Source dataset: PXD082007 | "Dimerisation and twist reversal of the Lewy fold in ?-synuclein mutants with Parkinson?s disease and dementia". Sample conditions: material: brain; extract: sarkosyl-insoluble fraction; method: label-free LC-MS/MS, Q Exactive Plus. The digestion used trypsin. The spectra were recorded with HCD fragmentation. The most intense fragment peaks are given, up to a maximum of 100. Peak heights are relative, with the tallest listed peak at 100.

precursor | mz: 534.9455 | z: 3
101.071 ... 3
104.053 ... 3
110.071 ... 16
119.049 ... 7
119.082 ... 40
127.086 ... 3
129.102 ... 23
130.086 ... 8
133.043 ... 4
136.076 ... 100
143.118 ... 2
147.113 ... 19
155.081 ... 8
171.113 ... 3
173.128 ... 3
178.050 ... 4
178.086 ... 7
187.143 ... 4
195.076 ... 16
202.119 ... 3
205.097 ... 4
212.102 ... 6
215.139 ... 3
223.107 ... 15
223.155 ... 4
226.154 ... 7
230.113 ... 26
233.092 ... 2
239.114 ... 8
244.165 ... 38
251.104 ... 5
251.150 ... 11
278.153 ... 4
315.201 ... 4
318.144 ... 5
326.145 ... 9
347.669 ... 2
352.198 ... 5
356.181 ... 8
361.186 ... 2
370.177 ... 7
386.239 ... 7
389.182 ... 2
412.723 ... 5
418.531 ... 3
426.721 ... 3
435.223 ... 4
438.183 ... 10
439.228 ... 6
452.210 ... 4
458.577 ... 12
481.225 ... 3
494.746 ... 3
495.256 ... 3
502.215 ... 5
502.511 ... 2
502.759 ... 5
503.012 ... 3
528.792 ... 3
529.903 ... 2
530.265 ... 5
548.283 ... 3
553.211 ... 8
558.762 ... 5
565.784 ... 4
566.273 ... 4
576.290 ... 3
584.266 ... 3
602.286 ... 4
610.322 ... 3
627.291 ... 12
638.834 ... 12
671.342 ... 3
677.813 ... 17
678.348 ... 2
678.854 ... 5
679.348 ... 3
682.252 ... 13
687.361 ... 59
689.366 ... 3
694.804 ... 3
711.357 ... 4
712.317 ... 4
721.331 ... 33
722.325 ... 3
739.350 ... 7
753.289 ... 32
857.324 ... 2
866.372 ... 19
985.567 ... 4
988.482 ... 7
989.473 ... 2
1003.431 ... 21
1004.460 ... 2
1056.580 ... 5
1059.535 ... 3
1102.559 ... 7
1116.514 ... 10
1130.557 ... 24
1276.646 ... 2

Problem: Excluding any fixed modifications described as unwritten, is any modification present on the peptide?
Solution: Modifications to report: none.

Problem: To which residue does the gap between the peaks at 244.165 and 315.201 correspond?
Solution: The gap is 71.036, which matches alanine (A), residue mass 71.037.

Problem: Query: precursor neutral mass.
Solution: Result 1601.815 Da; calc: (m/z − 1.00728) × 3.

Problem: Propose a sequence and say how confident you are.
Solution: TQPGYANTLRDAAPK
Certainty: confident, 99%

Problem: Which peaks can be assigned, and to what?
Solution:
101.07 imm(Q)
129.10 y1-H2O
130.09 y1-NH3
136.08 imm(Y)
147.11 y1
202.12 a2
212.10 b2-H2O
226.15 y2-H2O
230.11 b2
244.17 y2
315.20 y3
318.14 int. PGY
386.24 y4
389.18 int. PGYA
458.58 y13^3
528.79 y10^2
610.32 y11^2
638.83 y12^2
678.35 y13-H2O^2
687.36 y13^2
1056.58 y10
1102.56 b10